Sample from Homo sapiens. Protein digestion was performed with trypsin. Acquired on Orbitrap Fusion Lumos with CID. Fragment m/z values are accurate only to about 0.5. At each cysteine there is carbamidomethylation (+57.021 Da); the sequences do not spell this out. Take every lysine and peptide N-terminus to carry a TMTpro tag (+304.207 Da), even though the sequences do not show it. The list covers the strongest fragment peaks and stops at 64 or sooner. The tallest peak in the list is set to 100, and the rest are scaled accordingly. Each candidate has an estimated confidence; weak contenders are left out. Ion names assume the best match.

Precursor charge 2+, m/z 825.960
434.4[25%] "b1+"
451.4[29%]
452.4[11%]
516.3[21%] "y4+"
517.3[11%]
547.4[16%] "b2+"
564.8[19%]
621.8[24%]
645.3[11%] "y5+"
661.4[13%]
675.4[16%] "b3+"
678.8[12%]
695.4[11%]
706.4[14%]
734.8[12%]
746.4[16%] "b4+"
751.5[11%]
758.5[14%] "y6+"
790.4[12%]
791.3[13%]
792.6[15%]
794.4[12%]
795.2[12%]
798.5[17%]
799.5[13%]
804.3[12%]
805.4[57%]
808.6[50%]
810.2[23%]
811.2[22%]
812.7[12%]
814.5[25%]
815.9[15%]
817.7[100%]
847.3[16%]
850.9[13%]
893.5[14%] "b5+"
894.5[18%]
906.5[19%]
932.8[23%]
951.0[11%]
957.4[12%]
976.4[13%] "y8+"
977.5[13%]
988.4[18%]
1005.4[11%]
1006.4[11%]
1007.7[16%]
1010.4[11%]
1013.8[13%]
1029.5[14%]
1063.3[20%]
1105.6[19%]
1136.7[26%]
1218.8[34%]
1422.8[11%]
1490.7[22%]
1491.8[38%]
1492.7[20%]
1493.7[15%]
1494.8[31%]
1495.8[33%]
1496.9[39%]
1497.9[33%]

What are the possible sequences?
ELQAFLEQVNR
Estimated probability: 0.99

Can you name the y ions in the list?
y4, y5, y6 and y8.

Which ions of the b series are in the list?
b1, b2, b3, b4 and b5.